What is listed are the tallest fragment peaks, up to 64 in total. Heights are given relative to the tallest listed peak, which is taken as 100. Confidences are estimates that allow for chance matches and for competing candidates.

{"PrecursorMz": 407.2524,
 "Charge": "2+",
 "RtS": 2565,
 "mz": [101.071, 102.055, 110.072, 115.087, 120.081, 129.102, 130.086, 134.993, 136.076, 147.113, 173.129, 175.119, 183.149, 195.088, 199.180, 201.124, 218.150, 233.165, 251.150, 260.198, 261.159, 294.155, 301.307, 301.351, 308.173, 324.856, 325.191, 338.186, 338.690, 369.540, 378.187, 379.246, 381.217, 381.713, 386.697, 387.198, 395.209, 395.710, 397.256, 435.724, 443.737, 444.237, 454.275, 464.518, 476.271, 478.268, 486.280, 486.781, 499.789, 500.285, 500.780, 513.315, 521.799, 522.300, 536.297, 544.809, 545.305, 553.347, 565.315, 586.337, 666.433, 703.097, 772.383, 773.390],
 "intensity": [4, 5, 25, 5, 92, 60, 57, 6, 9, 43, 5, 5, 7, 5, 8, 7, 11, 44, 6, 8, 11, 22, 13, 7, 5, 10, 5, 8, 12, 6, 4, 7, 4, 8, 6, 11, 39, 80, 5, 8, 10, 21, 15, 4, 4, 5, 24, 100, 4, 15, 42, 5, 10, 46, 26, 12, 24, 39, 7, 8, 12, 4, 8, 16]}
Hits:
  FLVGHLK, probability 99%
Modifications: none | Formula: C40H64N10O8 | Calculated monoisotopic mass: 812.4909 Da | Error: -0.8 ppm | Matched intensity: 42% | Bond coverage: 6 of 6 | Species: Mus musculus | Measured neutral mass: 812.490 Da | Order taken from the database: none
Peak identities:
mz,ion
120.081,Imm-F
129.102,y_1-H2O
130.086,y_1-NH3
233.165,a_2
147.113,y_1
553.347,y_5
536.297,b_5-H2O
110.072,Imm-H
294.155,VGH internal
454.275,y_4
666.433,y_6
261.159,b_2
260.198,y_2
379.246,y_3-H2O
308.173,GHL internal
397.256,y_3
325.191,b_6-H2O^2

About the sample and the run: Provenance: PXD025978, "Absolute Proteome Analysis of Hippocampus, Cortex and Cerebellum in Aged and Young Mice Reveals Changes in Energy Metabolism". The sample under study is from Mus musculus. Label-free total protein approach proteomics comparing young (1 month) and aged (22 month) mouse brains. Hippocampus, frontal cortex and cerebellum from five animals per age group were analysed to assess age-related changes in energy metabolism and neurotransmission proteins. Recorded for this sample: strain: C57BL/10J; extract: SDS lysate, MED FASP LysC and trypsin digest. The digest was prepared with trypsin. Run on Q Exactive HF, fragmented with HCD.